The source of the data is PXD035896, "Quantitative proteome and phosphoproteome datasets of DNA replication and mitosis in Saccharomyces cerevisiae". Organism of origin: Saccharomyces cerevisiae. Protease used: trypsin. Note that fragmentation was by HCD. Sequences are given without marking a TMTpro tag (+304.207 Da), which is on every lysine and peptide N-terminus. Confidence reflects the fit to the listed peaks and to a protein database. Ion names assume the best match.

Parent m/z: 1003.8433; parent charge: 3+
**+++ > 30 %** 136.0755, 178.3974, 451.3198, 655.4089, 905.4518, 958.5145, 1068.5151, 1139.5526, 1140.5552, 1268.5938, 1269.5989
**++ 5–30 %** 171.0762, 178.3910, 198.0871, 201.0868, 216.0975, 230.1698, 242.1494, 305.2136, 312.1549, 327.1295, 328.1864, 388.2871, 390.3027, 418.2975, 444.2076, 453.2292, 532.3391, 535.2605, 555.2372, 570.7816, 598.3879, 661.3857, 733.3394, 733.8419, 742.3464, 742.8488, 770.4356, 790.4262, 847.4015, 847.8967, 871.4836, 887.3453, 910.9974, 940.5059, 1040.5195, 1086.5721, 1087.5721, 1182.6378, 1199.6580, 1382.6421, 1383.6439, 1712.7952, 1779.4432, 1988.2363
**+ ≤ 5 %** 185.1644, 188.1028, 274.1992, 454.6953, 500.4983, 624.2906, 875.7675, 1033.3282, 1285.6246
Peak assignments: {"136.0755": "imm(Y)", "188.1028": "internal NT-CO", "198.0871": "internal NT-H2O", "201.0868": "internal AE", "216.0975": "internal NT", "242.1494": "internal LQ", "305.2136": "intact tag", "328.1864": "internal LDV", "390.3027": "a1", "418.2975": "b1", "444.2076": "internal NTLD", "451.3198": "y1", "532.3391": "b2", "598.3879": "y2", "655.4089": "y3", "661.3857": "b3", "770.4356": "y4", "790.4262": "b4", "871.4836": "y5", "905.4518": "b5", "940.5059": "y6-H2O", "958.5145": "y6", "1040.5195": "a6", "1068.5151": "b6", "1086.5721": "y7", "1087.5721": "y7 isotope", "1139.5526": "b7", "1140.5552": "b7 isotope", "1182.6378": "y8-NH3", "1199.6580": "y8", "1268.5938": "b8", "1269.5989": "b8 isotope", "1382.6421": "b9"}
What it could be: {"INEEDYAENTLDVLQSTDGFK": "almost certain, 99%"}
Mods: only the fixed ones
Backbone bonds with an ion: 17 of 20
Organism: Saccharomyces cerevisiae
Precursor neutral mass: 3008.508 Da
Residues whose order the peaks leave open: T10-V13